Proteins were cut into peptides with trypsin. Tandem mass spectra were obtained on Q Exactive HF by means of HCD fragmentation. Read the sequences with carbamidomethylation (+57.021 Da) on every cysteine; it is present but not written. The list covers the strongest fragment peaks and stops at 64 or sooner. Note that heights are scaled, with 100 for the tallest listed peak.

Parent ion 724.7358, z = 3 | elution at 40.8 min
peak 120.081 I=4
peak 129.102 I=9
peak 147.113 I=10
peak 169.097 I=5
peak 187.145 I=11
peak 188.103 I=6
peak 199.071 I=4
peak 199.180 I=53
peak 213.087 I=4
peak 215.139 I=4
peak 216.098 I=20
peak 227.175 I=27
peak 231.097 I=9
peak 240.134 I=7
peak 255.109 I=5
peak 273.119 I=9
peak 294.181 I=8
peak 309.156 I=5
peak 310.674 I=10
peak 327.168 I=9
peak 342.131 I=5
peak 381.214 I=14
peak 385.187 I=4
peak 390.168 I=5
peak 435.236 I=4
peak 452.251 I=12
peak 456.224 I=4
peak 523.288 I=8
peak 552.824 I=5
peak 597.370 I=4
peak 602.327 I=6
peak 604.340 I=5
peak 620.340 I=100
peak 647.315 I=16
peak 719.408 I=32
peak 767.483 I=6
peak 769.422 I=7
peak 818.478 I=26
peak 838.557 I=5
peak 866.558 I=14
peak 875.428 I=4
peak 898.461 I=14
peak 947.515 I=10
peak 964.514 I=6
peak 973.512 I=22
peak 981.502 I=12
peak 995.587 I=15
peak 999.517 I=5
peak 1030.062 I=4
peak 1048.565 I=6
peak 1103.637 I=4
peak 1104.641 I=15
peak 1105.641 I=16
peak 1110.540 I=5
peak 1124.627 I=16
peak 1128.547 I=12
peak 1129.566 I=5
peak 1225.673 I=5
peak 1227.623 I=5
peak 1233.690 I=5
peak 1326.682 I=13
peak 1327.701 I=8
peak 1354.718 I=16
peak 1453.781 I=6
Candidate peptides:
1. IIVDRLGVEETEVVPAASFK (0.99)
Modifications: none
Calculated mass: 2171.1838 Da
Explained intensity: 65%
Bonds covered: 15 of 19
Residues whose order the peaks leave open: V3-R5, L6-G7, V8-E9
Fragment annotation: 147.113 [y1], 294.181 [y2], 381.214 [y3], 452.251 [y4], 523.288 [y5], 620.340 [y6], 310.674 [y6^2], 719.408 [y7], 818.478 [y8], 947.515 [y9], 1048.565 [y10], 973.512 [y18^2], 1030.062 [y19^2], 227.175 [b2], 597.370 [b5], 767.483 [b7], 995.587 [b9], 1124.627 [b10], 1225.673 [b11], 1354.718 [b12], 1453.781 [b13], 129.102 [y1-H2O], 602.327 [y6-H2O], 964.514 [y18-H2O^2], 604.340 [b11-H2O^2], 199.180 [a2], 169.097 [int(PA)], 213.087 [int(ET-H2O)], 231.097 [int(ET)], 240.134 [int(PAA)], 327.168 [int(PAAS)], 120.081 [immonium F]